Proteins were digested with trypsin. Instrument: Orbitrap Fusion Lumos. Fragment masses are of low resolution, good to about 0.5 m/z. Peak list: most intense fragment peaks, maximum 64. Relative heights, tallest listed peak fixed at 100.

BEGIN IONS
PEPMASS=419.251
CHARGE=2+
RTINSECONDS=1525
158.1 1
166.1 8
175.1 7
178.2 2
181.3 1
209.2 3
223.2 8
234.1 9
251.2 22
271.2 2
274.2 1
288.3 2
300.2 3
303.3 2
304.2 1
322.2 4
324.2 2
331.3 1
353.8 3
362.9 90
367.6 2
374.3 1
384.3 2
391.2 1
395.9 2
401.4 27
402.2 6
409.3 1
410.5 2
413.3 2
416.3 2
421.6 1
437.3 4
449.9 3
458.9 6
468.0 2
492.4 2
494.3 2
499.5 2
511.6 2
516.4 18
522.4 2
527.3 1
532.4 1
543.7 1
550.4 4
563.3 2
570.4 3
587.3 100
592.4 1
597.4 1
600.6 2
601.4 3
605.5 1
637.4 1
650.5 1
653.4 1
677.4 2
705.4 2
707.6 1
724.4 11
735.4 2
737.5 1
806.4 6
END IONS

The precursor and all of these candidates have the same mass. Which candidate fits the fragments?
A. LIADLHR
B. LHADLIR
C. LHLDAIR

The answer is B. Series b and y, matched ions: 4 for A, 11 for B and 7 for C.

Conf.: very high
Ions assigned: y1 (175.1) | a2 (223.2) | b2-17 (234.1) | b2 (251.2) | y2-17 (271.2) | y2 (288.3) | b3 (322.2) | y6^2 (362.9) | y3 (401.4) | precursor-18^2 (410.5) | b4 (437.3) | y4 (516.4) | b5 (550.4) | y5-17 (570.4) | y5 (587.3) | y6 (724.4)